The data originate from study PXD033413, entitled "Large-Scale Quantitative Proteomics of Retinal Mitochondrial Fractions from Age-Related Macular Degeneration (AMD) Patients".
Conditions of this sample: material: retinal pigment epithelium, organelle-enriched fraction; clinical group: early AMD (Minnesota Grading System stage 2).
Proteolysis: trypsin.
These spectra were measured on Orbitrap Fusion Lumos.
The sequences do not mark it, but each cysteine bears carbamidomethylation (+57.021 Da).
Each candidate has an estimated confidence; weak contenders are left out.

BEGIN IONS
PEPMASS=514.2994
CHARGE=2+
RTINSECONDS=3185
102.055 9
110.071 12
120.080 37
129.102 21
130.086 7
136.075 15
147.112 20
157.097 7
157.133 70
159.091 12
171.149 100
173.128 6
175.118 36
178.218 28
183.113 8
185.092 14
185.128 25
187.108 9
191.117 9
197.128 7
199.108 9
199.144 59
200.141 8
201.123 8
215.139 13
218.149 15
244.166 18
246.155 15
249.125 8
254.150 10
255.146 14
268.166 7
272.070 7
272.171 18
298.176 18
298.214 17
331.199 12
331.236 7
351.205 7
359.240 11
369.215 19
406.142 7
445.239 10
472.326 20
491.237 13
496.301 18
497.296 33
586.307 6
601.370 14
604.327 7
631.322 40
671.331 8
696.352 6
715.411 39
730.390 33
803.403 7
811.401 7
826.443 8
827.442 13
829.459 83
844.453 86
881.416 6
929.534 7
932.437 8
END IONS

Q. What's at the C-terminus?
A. K, lysine.

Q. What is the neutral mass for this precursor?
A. Take the m/z, subtract 1.00728, multiply what remains by 2, and you get 1026.584 Da.

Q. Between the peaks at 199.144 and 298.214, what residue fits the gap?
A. A residue mass of 99.068, that of valine (V), matches the observed gap of 99.070.

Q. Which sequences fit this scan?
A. VVVVWNSPK
Confidence in the match: 99%

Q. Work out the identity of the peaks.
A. 129.102 -> y1-H2O, 130.086 -> y1-NH3, 147.112 -> y1, 159.091 -> imm W, 171.149 -> a2, 199.144 -> b2, 244.166 -> y2, 298.214 -> b3, 331.199 -> y3, 445.239 -> y4, 631.322 -> y5, 730.390 -> y6, 829.459 -> y7
Likely interfering peptide: AIENELLAR, charge 2, m/z 514.79; its peaks: 175.118 -> y1, 185.128 -> b2, 246.155 -> y2, 359.240 -> y3, 472.326 -> y4, 601.370 -> y5, 715.411 -> y6, 844.453 -> y7